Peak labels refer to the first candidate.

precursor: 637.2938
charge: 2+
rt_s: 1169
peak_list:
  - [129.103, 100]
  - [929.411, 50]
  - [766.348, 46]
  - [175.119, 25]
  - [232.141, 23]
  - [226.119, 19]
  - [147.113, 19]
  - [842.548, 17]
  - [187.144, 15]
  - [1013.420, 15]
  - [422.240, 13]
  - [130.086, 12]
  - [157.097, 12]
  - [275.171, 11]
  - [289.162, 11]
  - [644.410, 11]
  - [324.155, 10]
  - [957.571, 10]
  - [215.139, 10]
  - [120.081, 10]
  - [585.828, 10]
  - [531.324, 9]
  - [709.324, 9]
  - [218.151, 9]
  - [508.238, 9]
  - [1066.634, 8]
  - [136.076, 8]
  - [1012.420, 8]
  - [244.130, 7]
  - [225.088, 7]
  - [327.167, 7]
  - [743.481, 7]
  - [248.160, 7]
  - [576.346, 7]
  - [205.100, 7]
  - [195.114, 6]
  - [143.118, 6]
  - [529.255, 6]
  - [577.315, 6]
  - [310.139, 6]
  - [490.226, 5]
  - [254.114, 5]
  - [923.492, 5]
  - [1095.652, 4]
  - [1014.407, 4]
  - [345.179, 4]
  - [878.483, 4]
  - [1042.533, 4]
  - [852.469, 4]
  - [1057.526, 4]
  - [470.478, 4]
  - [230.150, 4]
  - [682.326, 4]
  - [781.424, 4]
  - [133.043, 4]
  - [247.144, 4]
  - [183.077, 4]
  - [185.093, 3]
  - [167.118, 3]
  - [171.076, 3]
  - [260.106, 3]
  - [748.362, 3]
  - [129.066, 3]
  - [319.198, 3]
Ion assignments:
929.41	y_8+
766.35	y_7+
175.12	y_1+
289.16	y_2+
120.08	imm F
709.32	b_7+
508.24	b_4+
136.08	imm Y
327.17	b_3-H2O+
529.26	y_9++
490.23	b_4-H2O+
345.18	b_3+
Peptide: TDKYGGSFENR
Confidence: firm, 99%
Modifications: none | Molecular formula: C54H80N16O20 | Theoretical neutral mass: 1272.5735 Da | Backbone bonds with an ion: 6 of 10 | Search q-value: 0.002 | Precursor neutral mass: 1272.573 Da

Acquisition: Sample details: organism: Clostridium kluyveri-dominated enrichment culture; material: cell pellet; medium: mineral medium. Enzyme: trypsin. The fragmentation method was HCD, and the measurements were made on Q Exactive.